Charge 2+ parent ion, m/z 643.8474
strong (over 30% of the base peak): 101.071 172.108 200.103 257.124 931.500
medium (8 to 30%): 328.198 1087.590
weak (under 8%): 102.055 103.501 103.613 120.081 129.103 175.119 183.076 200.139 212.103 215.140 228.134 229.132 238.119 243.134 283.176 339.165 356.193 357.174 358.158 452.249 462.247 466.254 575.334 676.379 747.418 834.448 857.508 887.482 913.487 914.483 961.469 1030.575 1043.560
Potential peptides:
#1 [Carbamidomethyl]-AAGVPSATITWR: 0.60
Precursor neutral mass: 1285.680 Da
Matched peaks:
ion	m/z
a1	101.071
a2	172.108
y1	175.119
b2	200.103
int TI	215.140
int AGV	228.134
a3	229.132
b3	257.124
a4	328.198
b4	356.193
int PSAT	357.174
y3	462.247
y8++	466.254
y4	575.334
y5	676.379
y6	747.418
y7	834.448
y8-H2O	913.487
y8-H2O iso1	914.483
y8	931.500
y9	1030.575
y10	1087.590

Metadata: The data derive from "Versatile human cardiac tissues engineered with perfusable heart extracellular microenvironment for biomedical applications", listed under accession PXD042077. This sample is of Sus scrofa domesticus origin. Sample details: material: decellularized heart extracellular matrix hydrogel. The digestion used trypsin. These are HCD spectra acquired on Q Exactive HF.